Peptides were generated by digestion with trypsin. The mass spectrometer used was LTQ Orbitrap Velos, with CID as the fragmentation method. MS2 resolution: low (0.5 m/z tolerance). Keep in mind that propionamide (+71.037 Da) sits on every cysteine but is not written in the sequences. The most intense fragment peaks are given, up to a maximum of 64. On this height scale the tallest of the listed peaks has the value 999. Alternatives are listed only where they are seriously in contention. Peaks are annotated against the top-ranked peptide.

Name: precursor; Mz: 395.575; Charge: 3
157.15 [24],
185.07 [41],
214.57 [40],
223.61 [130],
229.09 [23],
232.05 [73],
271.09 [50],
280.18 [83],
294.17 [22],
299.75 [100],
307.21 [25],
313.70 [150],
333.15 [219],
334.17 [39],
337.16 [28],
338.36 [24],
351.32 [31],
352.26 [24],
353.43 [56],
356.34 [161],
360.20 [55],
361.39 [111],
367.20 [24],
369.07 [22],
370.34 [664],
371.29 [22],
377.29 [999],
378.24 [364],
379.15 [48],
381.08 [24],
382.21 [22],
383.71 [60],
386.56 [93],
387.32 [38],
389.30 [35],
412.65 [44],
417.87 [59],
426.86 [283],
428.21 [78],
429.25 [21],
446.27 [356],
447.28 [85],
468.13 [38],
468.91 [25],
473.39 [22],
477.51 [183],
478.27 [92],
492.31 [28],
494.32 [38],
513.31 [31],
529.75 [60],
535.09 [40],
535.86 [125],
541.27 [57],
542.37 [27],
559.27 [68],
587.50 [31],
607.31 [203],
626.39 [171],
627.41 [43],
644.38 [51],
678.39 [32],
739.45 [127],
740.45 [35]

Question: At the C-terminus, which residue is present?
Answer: It is arginine (R).

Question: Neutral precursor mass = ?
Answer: 1183.703 Da, obtained as 3 × (m/z − 1.00728).

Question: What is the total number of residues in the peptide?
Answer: Residues: 10.

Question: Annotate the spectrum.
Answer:
223.61	y4++
232.05	y2
280.18	y5++
313.70	b5++
333.15	y3
361.39	b6-H2O++
370.34	b6++
426.86	b7++
428.21	y4-H2O
446.27	y4
447.28	y4 M+1
477.51	b8++
513.31	b4
559.27	y5
626.39	b5
627.41	b5 M+1
739.45	b6
740.45	b6 M+1

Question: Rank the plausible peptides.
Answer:
1. LRQDLLLTGR [high]

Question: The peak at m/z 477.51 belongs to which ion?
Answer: You are looking at b8++ at m/z 477.51, which corresponds to the first 8 residues (LRQDLLLT), charge 2+.

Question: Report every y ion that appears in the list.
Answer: y2, y3, y4 and y5.

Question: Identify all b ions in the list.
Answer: b4, b5, b6, b7 and b8.

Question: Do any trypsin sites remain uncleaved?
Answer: n = 1; after R2.